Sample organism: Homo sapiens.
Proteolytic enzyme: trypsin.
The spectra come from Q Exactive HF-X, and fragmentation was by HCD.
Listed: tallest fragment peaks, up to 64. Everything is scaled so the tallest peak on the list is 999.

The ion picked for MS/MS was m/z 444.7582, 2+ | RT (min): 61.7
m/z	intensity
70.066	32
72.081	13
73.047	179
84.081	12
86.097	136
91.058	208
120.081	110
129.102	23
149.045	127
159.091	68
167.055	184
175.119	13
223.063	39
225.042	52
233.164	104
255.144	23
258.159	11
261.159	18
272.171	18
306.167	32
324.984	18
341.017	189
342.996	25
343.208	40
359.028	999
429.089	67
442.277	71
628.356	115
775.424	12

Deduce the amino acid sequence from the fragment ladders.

The precursor appears at m/z 444.7582 with charge 2+; its neutral mass is 887.502 Da.

y ladder as read from the C-terminus, with water plus a proton (19.018) as the base:
y1 175.119: +156.101 = R
y2 272.171: +97.052 = P
y3 343.208: +71.037 = A
y4 442.277: +99.069 = V
y5 628.356: +186.079 = W
y6 775.424: +147.068 = F
Remaining mass between the last y ion and MH+: 113.09 = L/I

The peptide matched here is LFWVAPR; its mass is calculated as 887.502 Da. Telling L from I takes more than these masses.

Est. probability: 0.99
Annotated peaks: 175.119 y1; 272.171 y2; 343.208 y3; 442.277 y4; 628.356 y5; 775.424 y6; 261.159 b2; 255.144 y2-NH3; 306.167 y5-NH3^2; 233.164 a2; 70.066 immonium P; 72.081 immonium V; 86.097 immonium L/I; 120.081 immonium F; 159.091 immonium W